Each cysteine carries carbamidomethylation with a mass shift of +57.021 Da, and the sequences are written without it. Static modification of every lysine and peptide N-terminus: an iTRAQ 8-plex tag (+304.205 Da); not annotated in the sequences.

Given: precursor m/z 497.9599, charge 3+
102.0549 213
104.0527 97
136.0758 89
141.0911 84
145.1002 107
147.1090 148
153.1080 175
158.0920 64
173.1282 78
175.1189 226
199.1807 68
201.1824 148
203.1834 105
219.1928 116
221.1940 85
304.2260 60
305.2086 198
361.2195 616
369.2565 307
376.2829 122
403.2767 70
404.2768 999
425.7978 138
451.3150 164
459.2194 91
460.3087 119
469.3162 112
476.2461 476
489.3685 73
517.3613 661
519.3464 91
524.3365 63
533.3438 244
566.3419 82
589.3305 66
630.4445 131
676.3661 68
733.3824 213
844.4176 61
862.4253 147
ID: VLIEGSIN[+0.9840]SVR (confidence 99%)
Precursor error: -2.2 ppm | Explained intensity: 59% | Bond coverage: 9 of 10 | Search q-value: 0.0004 | Source protein: Actin-related protein 2/3 complex subunit 4 (ARPC4, A0A452ESM6) | Position in protein: 60-70 | Taxon: Capra hircus | Order not shown by the fragments: S9-V10
Ions assigned:
175.1189 y1 +R
361.2195 y3 +SV
476.2461 y4 +N[+0.9840]
589.3305 y5 +I
676.3661 y6 +S
733.3824 y7 +G
862.4253 y8 +E
404.2768 b1 +V
517.3613 b2 +L
630.4445 b3 +I
158.0920 y1-NH3
459.2194 y4-NH3
844.4176 y8-H2O
376.2829 a1
489.3685 a2
102.0549 imm. E

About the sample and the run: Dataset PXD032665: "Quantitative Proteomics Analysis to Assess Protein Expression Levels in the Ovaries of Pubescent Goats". The sample was prepared from Capra hircus. The sample: strain: Anhui white goat; material: ovary; itraq mix: prepubertal and pubertal ovaries. Digestion: trypsin. Mass spectrometer used: Q Exactive HF.